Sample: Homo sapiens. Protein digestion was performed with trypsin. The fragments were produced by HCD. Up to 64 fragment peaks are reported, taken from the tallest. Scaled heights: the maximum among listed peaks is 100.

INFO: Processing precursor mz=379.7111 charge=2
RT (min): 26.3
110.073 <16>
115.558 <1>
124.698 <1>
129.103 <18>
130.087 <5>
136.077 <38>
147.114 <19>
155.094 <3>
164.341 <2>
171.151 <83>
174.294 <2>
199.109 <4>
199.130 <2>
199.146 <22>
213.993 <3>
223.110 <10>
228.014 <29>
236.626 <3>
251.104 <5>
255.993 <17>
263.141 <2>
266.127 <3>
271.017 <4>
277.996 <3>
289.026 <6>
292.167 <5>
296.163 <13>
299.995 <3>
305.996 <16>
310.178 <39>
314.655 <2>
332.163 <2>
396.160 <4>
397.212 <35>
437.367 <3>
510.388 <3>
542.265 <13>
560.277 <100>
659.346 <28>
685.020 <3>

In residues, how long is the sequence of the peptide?
Number of residues: 6.

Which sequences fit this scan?
1) VVYSYK, 99%

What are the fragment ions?
- 129.103: y_1-H2O
- 130.087: y_1-NH3
- 136.077: immonium Y
- 147.114: y_1
- 171.151: a_2
- 199.146: b_2
- 223.110: int(YS-CO)
- 251.104: int(YS)
- 263.141: int(VY)
- 292.167: y_2-H2O
- 310.178: y_2
- 397.212: y_3
- 542.265: y_4-H2O
- 560.277: y_4
- 659.346: y_5

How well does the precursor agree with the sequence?
We calculate m/z 379.7078, so the error is +8.7 ppm.